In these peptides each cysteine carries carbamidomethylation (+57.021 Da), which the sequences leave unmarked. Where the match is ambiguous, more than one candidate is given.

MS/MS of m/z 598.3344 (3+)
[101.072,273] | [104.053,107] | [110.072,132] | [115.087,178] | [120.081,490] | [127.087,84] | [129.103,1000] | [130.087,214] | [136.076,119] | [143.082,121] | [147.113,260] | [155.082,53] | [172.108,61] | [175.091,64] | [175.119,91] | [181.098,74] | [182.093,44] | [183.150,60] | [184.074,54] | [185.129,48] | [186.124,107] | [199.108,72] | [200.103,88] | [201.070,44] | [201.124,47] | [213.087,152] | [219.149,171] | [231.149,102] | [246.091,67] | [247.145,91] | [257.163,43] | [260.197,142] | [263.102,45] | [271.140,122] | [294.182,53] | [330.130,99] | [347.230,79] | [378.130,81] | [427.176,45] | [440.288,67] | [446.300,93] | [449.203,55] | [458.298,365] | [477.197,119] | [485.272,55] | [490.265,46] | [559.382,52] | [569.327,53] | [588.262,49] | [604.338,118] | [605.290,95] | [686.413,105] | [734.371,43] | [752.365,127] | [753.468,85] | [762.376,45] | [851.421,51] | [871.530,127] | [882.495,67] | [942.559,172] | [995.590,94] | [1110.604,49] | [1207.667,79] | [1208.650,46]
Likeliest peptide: KFVDDFVAGKVEPTIK [99%]
Protein's organism: Neurospora crassa; Neutral mass: 1791.981 Da
Annotated peaks:
129.103 → y1-H2O
120.081 → Imm-F
458.298 → y4
147.113 → y1
130.087 → y1-NH3
942.559 → y9
260.197 → y2
871.530 → y8
752.365 → b6
477.197 → internal-FVDD
686.413 → y6
330.130 → internal-VDD
605.290 → b5
378.130 → internal-DDF
440.288 → y4-H2O
569.327 → y5-H2O
851.421 → b7
588.262 → b5-NH3
490.265 → b4
257.163 → internal-AGK

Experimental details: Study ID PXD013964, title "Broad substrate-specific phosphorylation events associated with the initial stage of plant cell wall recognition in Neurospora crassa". The sample was obtained from Neurospora crassa. Experimental condition: strain: FGSC 2489; genotype: wild type; medium: Vogel's salts, pre-grown on 2% sucrose; treatment: D-galacturonic acid + L-rhamnose; dose: 1 mM each; time: 2 minute. Digestion was done with trypsin. The mass spectrometer used for acquisition was Q Exactive.